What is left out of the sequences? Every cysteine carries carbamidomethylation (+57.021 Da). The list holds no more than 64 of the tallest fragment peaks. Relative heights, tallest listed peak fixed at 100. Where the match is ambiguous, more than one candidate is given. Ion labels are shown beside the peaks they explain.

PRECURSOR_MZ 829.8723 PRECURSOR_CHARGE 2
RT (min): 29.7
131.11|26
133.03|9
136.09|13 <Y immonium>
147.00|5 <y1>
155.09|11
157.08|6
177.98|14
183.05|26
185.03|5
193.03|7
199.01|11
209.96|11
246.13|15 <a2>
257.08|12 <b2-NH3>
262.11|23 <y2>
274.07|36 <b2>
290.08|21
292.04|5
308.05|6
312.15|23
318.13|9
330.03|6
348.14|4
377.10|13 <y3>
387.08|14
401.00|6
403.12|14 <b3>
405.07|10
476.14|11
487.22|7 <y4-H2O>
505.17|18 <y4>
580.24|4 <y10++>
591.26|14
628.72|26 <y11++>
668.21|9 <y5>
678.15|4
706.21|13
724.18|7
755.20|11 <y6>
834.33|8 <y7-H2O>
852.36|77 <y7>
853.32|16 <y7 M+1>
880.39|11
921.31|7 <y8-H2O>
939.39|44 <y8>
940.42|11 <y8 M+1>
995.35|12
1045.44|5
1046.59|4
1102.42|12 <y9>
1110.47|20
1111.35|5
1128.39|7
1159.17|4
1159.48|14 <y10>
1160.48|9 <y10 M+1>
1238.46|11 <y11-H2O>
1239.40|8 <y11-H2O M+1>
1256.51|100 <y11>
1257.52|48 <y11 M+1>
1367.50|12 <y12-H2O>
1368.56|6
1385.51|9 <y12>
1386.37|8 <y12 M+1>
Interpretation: ICEPGYSPSYKDDK (firm)
Modified residues: only the fixed ones
Elemental formula: C72H107N17O26S
Precursor mass error: +0.4 ppm
Matched intensity: 63%
Bonds covered: 12 of 13
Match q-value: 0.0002
Neutral mass: 1657.730 Da

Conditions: Enzymatic digestion was performed using trypsin. Fragmentation used: HCD. Expect fragment mass errors of up to 0.5 m/z.